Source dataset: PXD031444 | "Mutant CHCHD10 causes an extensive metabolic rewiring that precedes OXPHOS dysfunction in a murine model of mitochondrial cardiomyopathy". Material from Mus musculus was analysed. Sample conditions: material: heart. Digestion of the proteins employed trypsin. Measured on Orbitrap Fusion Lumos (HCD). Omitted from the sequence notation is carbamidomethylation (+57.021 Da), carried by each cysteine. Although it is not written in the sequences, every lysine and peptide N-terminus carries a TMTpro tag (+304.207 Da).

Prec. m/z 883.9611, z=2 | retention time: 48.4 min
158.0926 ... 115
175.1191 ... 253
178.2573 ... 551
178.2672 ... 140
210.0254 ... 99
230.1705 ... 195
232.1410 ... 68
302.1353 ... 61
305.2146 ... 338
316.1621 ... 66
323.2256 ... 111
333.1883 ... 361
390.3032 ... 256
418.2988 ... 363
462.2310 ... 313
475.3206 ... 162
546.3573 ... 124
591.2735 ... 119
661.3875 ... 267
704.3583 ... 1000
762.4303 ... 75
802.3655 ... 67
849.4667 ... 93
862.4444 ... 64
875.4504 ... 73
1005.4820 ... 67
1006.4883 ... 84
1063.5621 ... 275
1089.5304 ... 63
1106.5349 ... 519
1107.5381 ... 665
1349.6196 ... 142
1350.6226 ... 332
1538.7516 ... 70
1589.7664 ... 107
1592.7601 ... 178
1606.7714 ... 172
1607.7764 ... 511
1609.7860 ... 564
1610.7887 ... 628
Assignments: 175.1191 = y1 +R | 232.1410 = y2 +G | 333.1883 = y3 +T | 462.2310 = y4 +E | 591.2735 = y5 +E | 704.3583 = y6 +L | 1005.4820 = y9 +SVD | 1106.5349 = y10 +T | 1349.6196 = y13 +GAD | 418.2988 = b1 +L | 475.3206 = b2 +G | 546.3573 = b3 +A | 661.3875 = b4 +D | 762.4303 = b5 +T | 849.4667 = b6 +S | 1063.5621 = b8 +VD | 158.0926 = y1-NH3 | 316.1621 = y3-NH3 | 802.3655 = y7-NH3 | 390.3032 = a1 | 875.4504 = parent-NH3++ | 302.1353 = SVD internal | 305.2146 = cleaved tag | 1006.4883 = y9 M+1 | 1107.5381 = y10 M+1
Ranked matches:
- LGADTSVDLEETGR, 0.99
Molecular formula: C67[13C]7H124N18[15N]2O29
Mass error: +3.3 ppm
Share of listed intensity explained: 61%
Bonds covered: 12 of 13
Species: Mus musculus
Observed mass: 1765.908 Da
Peptide ends: one end was not made by the enzyme
Residues the ladder does not order: V7-D8